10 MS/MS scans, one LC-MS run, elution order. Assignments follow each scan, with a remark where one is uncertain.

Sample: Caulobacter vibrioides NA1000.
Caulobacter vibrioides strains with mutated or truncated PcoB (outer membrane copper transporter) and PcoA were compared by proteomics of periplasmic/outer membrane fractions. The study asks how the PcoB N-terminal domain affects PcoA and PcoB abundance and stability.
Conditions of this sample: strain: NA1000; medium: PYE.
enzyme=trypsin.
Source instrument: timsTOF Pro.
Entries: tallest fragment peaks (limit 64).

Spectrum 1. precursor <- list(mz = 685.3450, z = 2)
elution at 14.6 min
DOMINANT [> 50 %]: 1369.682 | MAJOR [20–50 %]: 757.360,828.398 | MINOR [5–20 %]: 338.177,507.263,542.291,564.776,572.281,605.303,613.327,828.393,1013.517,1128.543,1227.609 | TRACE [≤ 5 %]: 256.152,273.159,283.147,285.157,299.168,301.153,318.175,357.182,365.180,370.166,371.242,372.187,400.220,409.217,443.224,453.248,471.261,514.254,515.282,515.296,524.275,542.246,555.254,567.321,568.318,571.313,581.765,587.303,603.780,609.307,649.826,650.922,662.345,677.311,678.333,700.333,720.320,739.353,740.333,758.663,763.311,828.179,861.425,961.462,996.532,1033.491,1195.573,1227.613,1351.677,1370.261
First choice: AAVDK(+57.02)AGQYAYR 0.90
Modified residues: carbamidomethylation on K5; Matched intensity: 77%; Organism: Caulobacter vibrioides
What each peak is: [(338.177, "y2"), (409.217, "y3"), (572.281, "y4"), (700.333, "y5"), (757.360, "y6"), (828.398, "y7"), (1013.517, "y8"), (507.263, "y8^2"), (1128.543, "y9"), (564.776, "y9^2"), (1227.613, "y10"), (649.826, "y11^2"), (357.182, "b4"), (542.291, "b5"), (613.327, "b6"), (961.462, "b9"), (1195.573, "b11"), (555.254, "y4-NH3"), (740.333, "y6-NH3"), (605.303, "y10-H2O^2"), (524.275, "b5-H2O"), (1369.682, "p"), (372.187, "DK(+57.02)A internal"), (400.220, "VDK(+57.02) internal")]

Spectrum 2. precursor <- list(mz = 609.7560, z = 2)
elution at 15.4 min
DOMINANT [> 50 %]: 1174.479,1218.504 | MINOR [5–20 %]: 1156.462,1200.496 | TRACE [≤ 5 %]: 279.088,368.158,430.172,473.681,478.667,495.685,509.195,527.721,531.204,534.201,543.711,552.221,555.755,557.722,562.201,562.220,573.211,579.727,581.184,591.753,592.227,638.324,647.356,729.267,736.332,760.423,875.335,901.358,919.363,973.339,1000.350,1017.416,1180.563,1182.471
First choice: ALDENYTQAR with a calcium ion in place of two protons (+37.947 Da) (unlocalised) 0.40
What each peak is: [(638.324, "y5"), (919.363, "y7"), (581.184, "b5"), (973.339, "b8"), (901.358, "y7-H2O"), (1218.504, "p")]

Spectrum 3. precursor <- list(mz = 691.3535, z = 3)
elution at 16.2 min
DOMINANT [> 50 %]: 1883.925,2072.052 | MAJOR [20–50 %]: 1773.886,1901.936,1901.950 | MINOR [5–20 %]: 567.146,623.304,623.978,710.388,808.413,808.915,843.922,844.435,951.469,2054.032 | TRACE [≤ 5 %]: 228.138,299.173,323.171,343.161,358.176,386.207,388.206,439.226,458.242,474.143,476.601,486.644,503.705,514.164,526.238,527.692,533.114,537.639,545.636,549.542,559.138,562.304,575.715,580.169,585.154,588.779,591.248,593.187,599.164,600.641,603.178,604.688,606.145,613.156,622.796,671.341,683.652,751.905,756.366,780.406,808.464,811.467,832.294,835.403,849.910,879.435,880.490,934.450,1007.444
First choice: AVQSAGGK(+57.02)NHGEAVFSTGVAK 0.30; or AVQSAGGKNH(+57.02)GEAVFSTGVAK 0.05
Same sequence; the site is what is uncertain.
What each peak is (best match): [(808.464, "y8"), (808.413, "y16^2"), (843.922, "y17^2"), (1773.886, "y18"), (1901.950, "y19"), (951.469, "y19^2"), (299.173, "b3"), (386.207, "b4"), (849.910, "b17^2"), (835.403, "y17-NH3^2"), (1883.925, "y19-H2O"), (439.226, "b5-H2O"), (588.779, "b12-NH3^2"), (2072.052, "p"), (808.915, "y16^2+i")]

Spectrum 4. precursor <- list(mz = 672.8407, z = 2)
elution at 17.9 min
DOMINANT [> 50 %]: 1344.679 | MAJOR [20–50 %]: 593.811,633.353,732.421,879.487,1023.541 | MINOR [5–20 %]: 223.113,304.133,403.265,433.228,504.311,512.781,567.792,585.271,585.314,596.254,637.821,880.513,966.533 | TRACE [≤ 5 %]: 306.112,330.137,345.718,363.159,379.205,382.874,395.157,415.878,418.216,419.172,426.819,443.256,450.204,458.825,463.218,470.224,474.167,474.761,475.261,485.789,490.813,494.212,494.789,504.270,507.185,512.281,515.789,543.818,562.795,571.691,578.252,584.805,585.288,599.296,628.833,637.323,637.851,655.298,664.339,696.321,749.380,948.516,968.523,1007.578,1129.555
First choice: ASYGSFVETK(+57.02)AK 0.65; or ASYGSFVETKAK(+57.02) 0.05
Same sequence; the site is what is uncertain.
What each peak is (best match): [(403.265, "y3"), (504.311, "y4"), (633.353, "y5"), (732.421, "y6"), (879.487, "y7"), (966.533, "y8"), (1023.541, "y9"), (512.281, "y9^2"), (593.811, "y10^2"), (637.323, "y11^2"), (948.516, "y8-H2O"), (474.761, "y8-H2O^2"), (584.805, "y10-H2O^2"), (585.288, "y10-NH3^2"), (304.133, "b3-H2O"), (1344.679, "p"), (395.157, "SYGS internal"), (463.218, "SFVE internal")]

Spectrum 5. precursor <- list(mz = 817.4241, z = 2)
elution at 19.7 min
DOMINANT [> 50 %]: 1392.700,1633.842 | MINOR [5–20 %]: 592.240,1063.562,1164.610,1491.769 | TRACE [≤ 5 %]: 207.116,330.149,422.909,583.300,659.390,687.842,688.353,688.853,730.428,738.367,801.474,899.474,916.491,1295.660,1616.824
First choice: AAVPMTFDAAGKNK(+57.02)R 0.35; or AAVPMTFDAAGK(+57.02)NKR 0.35
Same sequence; the site is what is uncertain.
What each peak is (best match): [(659.390, "y5"), (730.428, "y6"), (801.474, "y7"), (916.491, "y8"), (1063.562, "y9"), (1164.610, "y10"), (1295.660, "y11"), (1392.700, "y12"), (1491.769, "y13"), (899.474, "y8-NH3"), (687.842, "y12-H2O^2"), (1633.842, "p"), (330.149, "PMT internal"), (592.240, "PMTFD internal")]

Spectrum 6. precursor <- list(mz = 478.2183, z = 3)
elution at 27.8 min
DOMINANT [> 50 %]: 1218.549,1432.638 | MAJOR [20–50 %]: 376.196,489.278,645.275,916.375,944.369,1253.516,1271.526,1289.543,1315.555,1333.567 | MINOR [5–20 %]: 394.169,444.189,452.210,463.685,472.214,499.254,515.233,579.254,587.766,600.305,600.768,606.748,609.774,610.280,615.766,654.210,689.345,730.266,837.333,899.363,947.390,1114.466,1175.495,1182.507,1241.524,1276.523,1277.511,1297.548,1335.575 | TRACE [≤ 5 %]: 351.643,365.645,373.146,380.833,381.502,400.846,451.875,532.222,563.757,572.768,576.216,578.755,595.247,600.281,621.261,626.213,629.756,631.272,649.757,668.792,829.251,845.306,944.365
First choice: no peptide assigned

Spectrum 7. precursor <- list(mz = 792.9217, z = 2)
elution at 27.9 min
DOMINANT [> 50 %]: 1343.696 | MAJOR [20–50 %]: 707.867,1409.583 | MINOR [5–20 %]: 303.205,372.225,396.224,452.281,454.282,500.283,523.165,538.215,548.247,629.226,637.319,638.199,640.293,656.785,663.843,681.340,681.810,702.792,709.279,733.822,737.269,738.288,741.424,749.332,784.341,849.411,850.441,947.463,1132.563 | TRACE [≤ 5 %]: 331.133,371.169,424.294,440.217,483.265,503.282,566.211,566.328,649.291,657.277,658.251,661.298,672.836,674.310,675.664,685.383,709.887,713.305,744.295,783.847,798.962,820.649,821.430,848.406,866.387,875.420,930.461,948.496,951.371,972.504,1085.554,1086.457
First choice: VAAPINDYGAIQQPK 0.99
Modified residues: none; Matched intensity: 37%; Organism: Caulobacter vibrioides; Peptide ends: one end was not made by the enzyme
What each peak is: [(372.225, "y3"), (500.283, "y4"), (741.424, "y7"), (1343.696, "y12"), (707.867, "y13^2"), (452.281, "b5"), (566.328, "b6"), (1085.554, "b11"), (663.843, "y12-NH3^2"), (424.294, "a5"), (396.224, "APIN internal")]

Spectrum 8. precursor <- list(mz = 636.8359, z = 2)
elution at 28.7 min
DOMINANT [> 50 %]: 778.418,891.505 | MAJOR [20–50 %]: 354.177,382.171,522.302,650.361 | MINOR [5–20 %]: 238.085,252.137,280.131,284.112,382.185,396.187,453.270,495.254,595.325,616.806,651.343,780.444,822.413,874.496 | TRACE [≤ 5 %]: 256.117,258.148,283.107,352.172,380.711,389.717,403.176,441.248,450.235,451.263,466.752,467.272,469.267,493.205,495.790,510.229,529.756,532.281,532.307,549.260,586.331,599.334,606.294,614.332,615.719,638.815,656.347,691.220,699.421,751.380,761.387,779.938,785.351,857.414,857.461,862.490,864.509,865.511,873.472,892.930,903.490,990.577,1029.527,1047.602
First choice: N(-17.03)GAGVIQQAYLR 0.70
What each peak is: [(451.263, "y3"), (522.302, "y4"), (650.361, "y5"), (778.418, "y6"), (389.717, "y6^2"), (891.505, "y7"), (990.577, "y8"), (495.790, "y8^2"), (1047.602, "y9"), (283.107, "b4"), (382.171, "b5"), (495.254, "b6"), (751.380, "b8"), (822.413, "b9"), (761.387, "y6-NH3"), (606.294, "b7-NH3"), (354.177, "a5"), (441.248, "IQQA internal")]

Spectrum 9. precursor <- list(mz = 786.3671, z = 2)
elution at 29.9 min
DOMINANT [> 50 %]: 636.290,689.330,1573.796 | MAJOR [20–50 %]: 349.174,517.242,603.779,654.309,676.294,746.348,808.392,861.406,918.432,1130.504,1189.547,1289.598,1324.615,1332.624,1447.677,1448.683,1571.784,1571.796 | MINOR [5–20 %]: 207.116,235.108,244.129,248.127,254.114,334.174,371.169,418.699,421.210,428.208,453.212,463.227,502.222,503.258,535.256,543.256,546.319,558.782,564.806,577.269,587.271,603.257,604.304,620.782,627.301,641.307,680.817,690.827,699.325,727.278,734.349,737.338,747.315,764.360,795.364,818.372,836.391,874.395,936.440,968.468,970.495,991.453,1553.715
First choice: AYVSNTGAATTWTAAS 0.99
Modified residues: none; Matched intensity: 35%; Organism: Caulobacter vibrioides; Peptide ends: one end was not made by the enzyme
What each peak is: [(248.127, "y3"), (349.174, "y4"), (737.338, "y7"), (808.392, "y8"), (235.108, "b2"), (334.174, "b3"), (421.210, "b4"), (535.256, "b5"), (636.290, "b6"), (764.360, "b8"), (936.440, "b10"), (1324.615, "b13"), (861.406, "y9-H2O"), (517.242, "b5-H2O"), (676.294, "b7-NH3"), (746.348, "b8-H2O"), (818.372, "b9-NH3"), (918.432, "b10-H2O"), (1448.683, "b15-H2O"), (207.116, "a2"), (244.129, "AAT internal")]

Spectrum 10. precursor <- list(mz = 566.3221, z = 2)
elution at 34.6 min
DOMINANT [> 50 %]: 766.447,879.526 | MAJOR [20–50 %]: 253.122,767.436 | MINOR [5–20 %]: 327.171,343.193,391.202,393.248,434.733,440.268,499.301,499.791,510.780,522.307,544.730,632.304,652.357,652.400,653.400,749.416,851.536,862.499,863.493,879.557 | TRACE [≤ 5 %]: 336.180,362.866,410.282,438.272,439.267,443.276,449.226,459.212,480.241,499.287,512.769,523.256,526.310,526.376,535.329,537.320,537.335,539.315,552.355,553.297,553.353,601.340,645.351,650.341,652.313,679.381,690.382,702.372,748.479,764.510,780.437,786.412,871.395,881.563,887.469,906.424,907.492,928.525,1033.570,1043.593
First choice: VKVDPINIYA 0.95
Modified residues: none; Matched intensity: 49%; Organism: Caulobacter vibrioides; Peptide ends: one end was not made by the enzyme
What each peak is: [(253.122, "y2"), (480.241, "y4"), (690.382, "y6"), (539.315, "b5"), (652.400, "b6"), (766.447, "b7"), (879.526, "b8"), (440.268, "b8^2"), (749.416, "b7-NH3"), (862.499, "b8-NH3"), (851.536, "a8"), (438.272, "PINI internal")]